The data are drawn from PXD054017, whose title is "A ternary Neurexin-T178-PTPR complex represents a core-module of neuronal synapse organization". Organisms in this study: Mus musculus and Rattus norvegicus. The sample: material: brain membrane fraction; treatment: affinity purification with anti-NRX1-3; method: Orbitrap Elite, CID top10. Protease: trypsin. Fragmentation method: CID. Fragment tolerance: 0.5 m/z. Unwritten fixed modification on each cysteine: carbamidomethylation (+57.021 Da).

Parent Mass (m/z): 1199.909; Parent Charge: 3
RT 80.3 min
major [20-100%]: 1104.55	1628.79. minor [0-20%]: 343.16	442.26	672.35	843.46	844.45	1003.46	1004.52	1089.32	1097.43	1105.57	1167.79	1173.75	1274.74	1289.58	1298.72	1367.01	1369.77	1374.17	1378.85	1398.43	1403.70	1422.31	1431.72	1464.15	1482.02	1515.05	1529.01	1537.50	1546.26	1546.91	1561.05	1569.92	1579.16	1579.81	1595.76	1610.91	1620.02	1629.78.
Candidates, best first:
1. NYMVQTEDQYIFIHDALLEAVTCGNTEVPAR	90%
PTMs: only the fixed ones; Intensity explained: 40%; Bond coverage: 10 of 30; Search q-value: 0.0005; Precursor neutral mass: 3596.705 Da
Peak annotations: 343.16 (y3), 442.26 (y4), 672.35 (y6), 843.46 (y8), 844.45 (y8 isotope), 1003.46 (y9), 1004.52 (y9 isotope), 1104.55 (y10), 1105.57 (y10 isotope), 1274.74 (y12), 1403.70 (y13), 1422.31 (y25-H2O^2), 1464.15 (b25^2), 1482.02 (y26^2), 1569.92 (b27-H2O^2), 1579.16 (b27^2), 1595.76 (y28^2), 1620.02 (b28-NH3^2)